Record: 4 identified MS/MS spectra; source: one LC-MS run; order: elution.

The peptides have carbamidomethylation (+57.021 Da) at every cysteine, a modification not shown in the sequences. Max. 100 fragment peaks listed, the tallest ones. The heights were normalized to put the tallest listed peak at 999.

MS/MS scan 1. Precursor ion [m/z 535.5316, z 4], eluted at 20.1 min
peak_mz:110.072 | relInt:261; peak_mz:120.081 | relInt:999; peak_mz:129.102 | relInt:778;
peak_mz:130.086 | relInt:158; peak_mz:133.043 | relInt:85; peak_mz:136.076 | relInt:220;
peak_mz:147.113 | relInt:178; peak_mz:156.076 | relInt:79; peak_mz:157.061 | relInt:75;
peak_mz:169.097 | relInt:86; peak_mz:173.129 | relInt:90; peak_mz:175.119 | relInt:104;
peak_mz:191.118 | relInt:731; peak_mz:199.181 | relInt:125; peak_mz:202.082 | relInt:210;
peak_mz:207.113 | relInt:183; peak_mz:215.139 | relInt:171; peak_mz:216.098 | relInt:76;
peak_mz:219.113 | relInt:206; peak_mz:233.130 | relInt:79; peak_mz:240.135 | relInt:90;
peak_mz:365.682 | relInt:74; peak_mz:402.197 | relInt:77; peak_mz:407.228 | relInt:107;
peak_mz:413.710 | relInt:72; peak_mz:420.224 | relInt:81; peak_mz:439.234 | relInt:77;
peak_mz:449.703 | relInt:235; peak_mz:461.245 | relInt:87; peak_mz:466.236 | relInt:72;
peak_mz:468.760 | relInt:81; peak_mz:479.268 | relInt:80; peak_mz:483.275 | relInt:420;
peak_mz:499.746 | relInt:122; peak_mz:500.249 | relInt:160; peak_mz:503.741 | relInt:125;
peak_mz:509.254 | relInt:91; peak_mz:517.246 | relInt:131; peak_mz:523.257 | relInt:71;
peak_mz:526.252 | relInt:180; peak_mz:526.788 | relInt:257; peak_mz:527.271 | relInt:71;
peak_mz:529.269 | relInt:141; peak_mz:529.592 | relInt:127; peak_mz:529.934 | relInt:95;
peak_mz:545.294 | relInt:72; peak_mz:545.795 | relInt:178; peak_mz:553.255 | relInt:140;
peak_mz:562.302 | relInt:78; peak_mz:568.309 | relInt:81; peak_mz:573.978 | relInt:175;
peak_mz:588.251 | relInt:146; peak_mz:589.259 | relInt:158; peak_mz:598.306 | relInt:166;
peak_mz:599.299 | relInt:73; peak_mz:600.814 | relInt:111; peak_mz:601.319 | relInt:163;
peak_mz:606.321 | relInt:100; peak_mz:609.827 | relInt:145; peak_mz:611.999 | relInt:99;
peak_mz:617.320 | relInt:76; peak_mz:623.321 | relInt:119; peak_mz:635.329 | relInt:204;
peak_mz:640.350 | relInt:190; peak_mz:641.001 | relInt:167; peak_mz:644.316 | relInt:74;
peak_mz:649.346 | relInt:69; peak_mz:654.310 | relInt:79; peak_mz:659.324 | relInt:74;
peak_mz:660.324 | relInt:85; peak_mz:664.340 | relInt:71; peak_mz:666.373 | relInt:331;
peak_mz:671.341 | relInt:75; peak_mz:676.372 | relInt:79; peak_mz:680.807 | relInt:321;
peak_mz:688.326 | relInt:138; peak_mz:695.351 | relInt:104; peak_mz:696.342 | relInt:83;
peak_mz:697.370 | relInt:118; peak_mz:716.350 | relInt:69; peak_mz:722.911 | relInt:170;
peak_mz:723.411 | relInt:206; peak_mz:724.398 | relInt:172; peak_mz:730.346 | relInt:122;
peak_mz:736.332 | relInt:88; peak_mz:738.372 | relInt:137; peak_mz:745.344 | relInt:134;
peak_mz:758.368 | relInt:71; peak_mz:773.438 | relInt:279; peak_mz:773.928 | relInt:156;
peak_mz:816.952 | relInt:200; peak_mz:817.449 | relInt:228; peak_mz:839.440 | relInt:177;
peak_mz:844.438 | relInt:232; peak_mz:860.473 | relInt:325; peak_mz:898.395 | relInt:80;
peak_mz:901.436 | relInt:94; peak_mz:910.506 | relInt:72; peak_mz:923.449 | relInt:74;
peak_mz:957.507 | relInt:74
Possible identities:
1. AFSNSSTLIQHQKVHTGQR, very strong
Error: -0.4 ppm
Fragment annotation: 110.07 [Imm-H], 120.08 [Imm-F], 175.12 [y1], 191.12 [a2], 219.11 [b2], 233.13 [y6^3], 461.25 [y4], 468.76 [y8-NH3^2], 545.80 [y9^2], 573.98 [y15^3], 598.31 [y5], 600.81 [y10-H2O^2], 601.32 [y10-NH3^2], 609.83 [y10^2], 612.00 [y16^3], 641.00 [y17^3], 666.37 [y11^2], 697.37 [y6], 722.91 [y12^2], 723.41 [y12^2 13C], 773.44 [y13^2], 816.95 [y14^2], 817.45 [y14^2 13C], 860.47 [y15^2]

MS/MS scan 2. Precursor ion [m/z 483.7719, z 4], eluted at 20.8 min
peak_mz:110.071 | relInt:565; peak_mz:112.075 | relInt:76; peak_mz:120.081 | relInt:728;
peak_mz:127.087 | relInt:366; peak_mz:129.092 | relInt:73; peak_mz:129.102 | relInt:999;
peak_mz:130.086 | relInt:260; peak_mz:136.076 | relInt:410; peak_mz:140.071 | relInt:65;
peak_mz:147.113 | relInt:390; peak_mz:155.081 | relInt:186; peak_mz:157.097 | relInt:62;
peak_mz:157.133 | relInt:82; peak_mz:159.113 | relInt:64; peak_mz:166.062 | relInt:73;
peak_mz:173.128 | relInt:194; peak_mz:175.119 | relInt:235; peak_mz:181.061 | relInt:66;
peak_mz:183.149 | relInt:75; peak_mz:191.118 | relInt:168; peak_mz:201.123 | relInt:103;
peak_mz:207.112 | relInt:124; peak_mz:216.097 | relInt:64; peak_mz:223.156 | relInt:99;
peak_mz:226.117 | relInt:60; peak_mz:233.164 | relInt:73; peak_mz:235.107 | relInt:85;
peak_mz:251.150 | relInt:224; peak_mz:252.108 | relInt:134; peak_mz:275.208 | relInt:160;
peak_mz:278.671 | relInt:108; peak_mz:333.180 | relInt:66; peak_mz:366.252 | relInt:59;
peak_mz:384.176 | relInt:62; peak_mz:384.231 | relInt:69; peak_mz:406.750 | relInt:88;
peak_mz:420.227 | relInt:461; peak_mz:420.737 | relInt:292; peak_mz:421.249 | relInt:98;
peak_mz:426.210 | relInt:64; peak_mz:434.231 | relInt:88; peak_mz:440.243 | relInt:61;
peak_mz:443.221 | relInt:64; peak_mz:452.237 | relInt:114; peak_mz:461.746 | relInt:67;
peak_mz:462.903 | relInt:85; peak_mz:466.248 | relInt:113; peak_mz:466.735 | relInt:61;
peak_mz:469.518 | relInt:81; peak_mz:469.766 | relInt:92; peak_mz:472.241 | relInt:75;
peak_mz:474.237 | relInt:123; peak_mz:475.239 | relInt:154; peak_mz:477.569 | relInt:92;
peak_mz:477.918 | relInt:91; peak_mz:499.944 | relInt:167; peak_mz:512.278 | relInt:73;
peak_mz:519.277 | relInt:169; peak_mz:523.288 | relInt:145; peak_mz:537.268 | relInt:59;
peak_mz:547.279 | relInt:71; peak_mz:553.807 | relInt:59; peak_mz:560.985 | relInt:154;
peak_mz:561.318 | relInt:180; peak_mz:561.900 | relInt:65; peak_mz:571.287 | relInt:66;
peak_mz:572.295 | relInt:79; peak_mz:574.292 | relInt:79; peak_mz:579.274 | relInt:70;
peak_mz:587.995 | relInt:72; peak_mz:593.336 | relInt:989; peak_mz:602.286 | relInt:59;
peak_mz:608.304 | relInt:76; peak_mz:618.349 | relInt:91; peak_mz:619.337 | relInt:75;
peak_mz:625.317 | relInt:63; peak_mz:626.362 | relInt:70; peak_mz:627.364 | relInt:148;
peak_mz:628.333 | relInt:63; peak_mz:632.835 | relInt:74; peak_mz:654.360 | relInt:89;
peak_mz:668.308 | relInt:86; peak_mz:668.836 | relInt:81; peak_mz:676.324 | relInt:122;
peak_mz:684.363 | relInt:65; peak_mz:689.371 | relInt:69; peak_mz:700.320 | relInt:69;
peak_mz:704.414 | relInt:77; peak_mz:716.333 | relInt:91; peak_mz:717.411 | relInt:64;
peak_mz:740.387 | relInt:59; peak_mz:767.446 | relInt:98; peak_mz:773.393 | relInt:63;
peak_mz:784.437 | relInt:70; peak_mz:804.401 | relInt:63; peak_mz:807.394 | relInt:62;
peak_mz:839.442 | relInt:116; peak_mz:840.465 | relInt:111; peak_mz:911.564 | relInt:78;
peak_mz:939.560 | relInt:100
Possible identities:
1. GPPLAPRPAHVPGEAGPRR, strong
Error: -0.9 ppm
Fragment annotation: 110.07 [Imm-H], 127.09 [a2], 155.08 [b2], 175.12 [y1], 226.12 [internal AGP], 278.67 [y5^2], 420.23 [y8^2], 420.74 [b9-NH3^2], 469.52 [y18^4], 469.77 [y9^2], 523.29 [y15^3], 560.99 [y16^3], 561.32 [y16^3 13C], 593.34 [y17^3], 740.39 [y14-NH3^2], 784.44 [y15^2], 839.44 [y8], 840.47 [b9-NH3]

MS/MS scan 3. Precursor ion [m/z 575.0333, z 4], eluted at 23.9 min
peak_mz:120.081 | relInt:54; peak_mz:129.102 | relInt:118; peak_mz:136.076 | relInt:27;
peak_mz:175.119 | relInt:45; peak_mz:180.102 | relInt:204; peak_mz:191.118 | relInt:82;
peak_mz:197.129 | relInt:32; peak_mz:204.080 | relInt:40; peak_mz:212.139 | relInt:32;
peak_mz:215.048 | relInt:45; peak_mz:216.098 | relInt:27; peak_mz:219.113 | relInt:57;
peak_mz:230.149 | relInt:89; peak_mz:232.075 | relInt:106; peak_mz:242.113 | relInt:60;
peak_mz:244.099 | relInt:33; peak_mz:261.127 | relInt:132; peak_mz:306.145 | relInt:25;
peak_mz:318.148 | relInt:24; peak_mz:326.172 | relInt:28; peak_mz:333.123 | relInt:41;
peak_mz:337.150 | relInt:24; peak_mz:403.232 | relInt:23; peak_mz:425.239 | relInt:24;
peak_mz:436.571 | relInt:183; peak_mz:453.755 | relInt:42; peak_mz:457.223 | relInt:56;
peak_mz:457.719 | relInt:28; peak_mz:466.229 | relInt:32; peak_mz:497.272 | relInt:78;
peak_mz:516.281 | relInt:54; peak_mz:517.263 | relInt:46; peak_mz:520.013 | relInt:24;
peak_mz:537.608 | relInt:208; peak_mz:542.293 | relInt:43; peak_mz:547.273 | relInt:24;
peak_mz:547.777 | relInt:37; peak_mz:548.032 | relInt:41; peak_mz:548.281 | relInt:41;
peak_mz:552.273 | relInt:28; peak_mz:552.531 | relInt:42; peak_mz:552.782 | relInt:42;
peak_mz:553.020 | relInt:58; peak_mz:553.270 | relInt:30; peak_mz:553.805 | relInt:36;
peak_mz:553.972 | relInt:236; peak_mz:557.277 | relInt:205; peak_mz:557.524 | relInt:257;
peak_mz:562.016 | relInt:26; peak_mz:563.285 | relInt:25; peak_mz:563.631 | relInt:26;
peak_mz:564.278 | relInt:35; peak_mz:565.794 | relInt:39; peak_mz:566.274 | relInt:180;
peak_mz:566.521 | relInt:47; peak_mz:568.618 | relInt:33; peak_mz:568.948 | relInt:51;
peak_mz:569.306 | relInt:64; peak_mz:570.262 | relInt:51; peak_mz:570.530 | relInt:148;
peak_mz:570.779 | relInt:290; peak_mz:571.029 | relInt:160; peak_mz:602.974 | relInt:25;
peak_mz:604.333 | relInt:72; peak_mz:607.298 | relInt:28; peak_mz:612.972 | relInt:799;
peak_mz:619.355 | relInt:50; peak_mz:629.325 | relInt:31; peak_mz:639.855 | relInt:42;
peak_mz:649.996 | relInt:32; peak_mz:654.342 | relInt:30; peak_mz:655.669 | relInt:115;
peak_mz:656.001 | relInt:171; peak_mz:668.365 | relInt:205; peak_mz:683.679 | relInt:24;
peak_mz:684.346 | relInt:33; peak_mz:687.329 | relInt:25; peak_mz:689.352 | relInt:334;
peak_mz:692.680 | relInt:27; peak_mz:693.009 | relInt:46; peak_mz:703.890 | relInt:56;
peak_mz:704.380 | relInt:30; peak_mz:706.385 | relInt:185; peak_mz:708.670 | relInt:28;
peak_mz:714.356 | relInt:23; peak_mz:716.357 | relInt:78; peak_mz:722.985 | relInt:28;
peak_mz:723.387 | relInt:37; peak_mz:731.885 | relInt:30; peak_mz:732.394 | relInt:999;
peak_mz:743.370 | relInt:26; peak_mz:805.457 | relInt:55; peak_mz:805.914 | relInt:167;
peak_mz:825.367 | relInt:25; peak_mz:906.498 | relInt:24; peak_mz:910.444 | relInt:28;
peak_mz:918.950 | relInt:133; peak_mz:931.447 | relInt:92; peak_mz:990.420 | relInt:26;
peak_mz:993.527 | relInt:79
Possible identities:
1. ACTKPESSEERPYNLGFRR, strong
Error: +1.0 ppm
Fragment annotation: 120.08 [Imm-F], 136.08 [Imm-Y], 175.12 [y1], 204.08 [a2], 232.08 [b2], 333.12 [b3], 436.57 [y10^3], 517.26 [y17^4], 537.61 [y13^3], 557.28 [y18^4], 557.52 [y18^4 13C], 570.53 [precursor-H2O^4], 570.78 [precursor-NH3^4], 571.03 [precursor-NH3^4 13C], 612.97 [y15^3], 655.67 [y16^3], 656.00 [y16^3 13C], 689.35 [y17^3], 825.37 [b14^2], 910.44 [y15-NH3^2], 918.95 [y15^2], 990.42 [b9]

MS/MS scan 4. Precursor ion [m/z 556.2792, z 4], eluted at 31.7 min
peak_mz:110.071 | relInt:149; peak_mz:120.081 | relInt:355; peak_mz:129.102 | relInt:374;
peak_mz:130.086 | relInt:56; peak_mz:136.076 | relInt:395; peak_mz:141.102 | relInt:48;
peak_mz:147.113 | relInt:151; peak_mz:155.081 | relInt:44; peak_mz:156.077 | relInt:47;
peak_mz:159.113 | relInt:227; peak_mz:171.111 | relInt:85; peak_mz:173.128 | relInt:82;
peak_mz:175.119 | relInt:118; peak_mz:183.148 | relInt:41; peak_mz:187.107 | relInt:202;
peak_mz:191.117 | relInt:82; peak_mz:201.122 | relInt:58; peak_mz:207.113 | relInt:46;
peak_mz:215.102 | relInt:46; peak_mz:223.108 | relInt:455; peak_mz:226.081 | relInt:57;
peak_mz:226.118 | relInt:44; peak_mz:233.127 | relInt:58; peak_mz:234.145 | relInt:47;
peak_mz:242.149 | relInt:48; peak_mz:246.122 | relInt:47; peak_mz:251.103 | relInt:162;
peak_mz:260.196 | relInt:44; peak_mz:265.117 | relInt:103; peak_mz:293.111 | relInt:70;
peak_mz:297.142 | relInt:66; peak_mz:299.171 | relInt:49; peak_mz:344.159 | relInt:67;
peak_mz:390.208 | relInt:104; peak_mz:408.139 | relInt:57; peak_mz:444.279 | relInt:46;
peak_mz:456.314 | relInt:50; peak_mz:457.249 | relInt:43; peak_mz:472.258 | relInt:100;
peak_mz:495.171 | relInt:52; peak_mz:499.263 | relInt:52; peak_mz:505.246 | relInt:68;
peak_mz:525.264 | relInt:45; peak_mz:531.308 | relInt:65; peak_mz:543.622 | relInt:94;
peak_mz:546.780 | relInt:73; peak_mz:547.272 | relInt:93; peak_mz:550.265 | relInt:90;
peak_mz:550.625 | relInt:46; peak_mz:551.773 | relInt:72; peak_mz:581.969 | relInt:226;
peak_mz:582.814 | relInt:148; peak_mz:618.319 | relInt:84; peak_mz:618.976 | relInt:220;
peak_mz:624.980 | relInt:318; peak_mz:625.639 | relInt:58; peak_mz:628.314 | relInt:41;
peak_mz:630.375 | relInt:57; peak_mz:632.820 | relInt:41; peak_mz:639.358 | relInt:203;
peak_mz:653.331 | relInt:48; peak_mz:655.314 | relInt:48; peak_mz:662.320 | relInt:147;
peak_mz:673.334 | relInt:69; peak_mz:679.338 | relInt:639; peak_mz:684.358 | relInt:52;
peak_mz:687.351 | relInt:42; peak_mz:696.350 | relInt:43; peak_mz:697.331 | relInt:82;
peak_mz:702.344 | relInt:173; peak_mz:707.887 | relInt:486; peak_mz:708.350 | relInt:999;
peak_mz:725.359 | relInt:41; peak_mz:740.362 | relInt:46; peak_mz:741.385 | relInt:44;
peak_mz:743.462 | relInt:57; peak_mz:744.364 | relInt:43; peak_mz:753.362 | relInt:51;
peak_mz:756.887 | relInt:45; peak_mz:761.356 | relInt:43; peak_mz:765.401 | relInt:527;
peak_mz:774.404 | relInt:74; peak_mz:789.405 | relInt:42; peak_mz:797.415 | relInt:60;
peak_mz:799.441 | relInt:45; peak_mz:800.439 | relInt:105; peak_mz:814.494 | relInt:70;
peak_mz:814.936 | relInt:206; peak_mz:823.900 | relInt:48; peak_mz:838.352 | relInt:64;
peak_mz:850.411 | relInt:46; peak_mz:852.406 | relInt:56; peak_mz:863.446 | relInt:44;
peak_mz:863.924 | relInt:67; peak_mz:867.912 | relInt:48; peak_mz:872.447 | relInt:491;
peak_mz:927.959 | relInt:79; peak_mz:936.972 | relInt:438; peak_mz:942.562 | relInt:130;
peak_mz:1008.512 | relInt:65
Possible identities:
1. VSYEDVDHLRPHGVLDNTR, very strong
Error: +0.0 ppm
Fragment annotation: 110.07 [Imm-H], 136.08 [Imm-Y], 159.11 [a2], 175.12 [y1], 187.11 [b2], 215.10 [internal DV], 223.11 [internal SY-CO], 251.10 [internal SY], 265.12 [internal YE-CO], 293.11 [internal YE], 390.21 [y3], 408.14 [internal YED], 472.26 [y12^3], 495.17 [internal SYED], 543.62 [y14^3], 551.77 [precursor-H2O^4], 581.97 [y15^3], 582.81 [y10^2], 618.32 [y5], 624.98 [y16^3], 639.36 [y11^2], 679.34 [y17^3], 707.89 [y12^2], 708.35 [y18^3], 744.36 [b13-H2O^2], 753.36 [b13^2], 756.89 [y13-NH3^2], 765.40 [y13^2], 774.40 [y7], 814.94 [y14^2], 863.45 [y15-H2O^2], 863.92 [y15-NH3^2], 872.45 [y15^2], 927.96 [y16-H2O^2], 936.97 [y16^2], 1008.51 [y9]

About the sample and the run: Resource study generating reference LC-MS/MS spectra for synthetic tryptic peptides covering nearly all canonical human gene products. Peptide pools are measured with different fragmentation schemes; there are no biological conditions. Recorded for this sample: run type: standard. Fragmentation technique: HCD. Source: synthetic peptides.